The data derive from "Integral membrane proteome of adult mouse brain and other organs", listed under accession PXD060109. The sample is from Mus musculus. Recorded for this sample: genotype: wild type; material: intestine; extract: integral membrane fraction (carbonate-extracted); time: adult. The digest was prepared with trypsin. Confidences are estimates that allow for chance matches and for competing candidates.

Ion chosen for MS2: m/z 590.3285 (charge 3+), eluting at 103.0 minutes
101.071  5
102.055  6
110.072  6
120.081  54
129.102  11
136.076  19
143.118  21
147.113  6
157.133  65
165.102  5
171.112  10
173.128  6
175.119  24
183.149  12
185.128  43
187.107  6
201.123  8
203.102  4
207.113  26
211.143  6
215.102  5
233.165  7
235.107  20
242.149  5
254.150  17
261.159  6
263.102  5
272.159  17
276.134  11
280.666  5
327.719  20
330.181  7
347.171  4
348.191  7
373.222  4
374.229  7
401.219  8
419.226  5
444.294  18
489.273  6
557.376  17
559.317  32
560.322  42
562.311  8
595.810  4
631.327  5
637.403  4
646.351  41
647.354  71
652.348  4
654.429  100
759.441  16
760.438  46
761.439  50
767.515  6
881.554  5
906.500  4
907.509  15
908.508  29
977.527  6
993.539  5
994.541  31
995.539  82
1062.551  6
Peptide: AVFQANQENLPILK[Formyl]R [probable]
Modified residues: formylation on K14
Calculated mass: 1767.9632 Da
Precursor error: +0.3 ppm
Matched intensity: 26%
Cleavages seen: 8 of 14
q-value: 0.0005
Protein: Sodium/potassium-transporting ATPase subunit alpha-1 (Atp1a1, Q8VDN2)
Protein positions: 431-445
Taxon: Mus musculus
Neutral mass: 1767.964 Da
Order taken from the database: A1-V2, F3-N6, Q7-E8, L13-K14
Labelled peaks: 101.071: Q immonium, 102.055: E immonium, 120.081: F immonium, 143.118: a2, 171.112: b2, 175.119: y1, 327.719: y5^2, 347.171: FQA internal, 444.294: y3, 557.376: y4, 631.327: b6, 637.403: y5-NH3, 654.429: y5, 767.515: y6, 881.554: y7